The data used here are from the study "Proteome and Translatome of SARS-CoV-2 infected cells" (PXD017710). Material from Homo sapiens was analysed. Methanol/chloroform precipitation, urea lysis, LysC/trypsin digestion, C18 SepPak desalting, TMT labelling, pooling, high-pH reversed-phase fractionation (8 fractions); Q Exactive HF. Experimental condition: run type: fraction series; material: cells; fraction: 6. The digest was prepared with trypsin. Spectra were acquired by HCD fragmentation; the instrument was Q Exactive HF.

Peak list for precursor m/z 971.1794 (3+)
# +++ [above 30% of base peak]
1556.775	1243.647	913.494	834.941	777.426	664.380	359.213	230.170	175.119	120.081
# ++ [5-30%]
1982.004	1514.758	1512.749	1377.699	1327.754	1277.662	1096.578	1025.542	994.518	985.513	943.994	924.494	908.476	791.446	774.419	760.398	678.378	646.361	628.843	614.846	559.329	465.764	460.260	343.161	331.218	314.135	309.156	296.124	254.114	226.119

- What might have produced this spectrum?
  {"[TMT6plex]-ETVSQRPGATVPTDFATFPSSAFLR": 0.99}

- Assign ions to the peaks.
  y(1) +R = 175.119, y(7) = 777.426, y(8) +F = 924.494, y(9) +T = 1025.542, y(10) +A = 1096.578, y(11) +F = 1243.647, y(14) +PTD = 1556.775, y(19) = 1982.004, b(1) +[TMT6plex]-E = 359.213, b(2) +T = 460.260, b(3) +V = 559.329, b(4) +S = 646.361, b(5) +Q = 774.419, b(6)^2+ +R = 465.764, b(10)^2+ = 628.843, b(11)^2+ +V = 678.378, b(14)^2+ +PTD = 834.941, b(15)^2+ +F = 908.476, b(16)^2+ +A = 943.994, b(17)^2+ +T = 994.518, y(7)-NH3 = 760.398, b(6)-NH3 = 913.494, b(17)-H2O^2+ = 985.513, a(1) = 331.218, int. PGA = 226.119, int. PTD-H2O = 296.124, int. PTD = 314.135, int. PSSA = 343.161, F immonium = 120.081, cleaved tag = 230.170

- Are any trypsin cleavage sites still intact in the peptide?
  The peptide contains none.

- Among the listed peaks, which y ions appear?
  y1, y7, y8, y9, y10, y11, y14 and y19.

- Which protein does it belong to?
  Dynactin subunit 1 (DCTN1, Q14203), residues 1209 to 1233.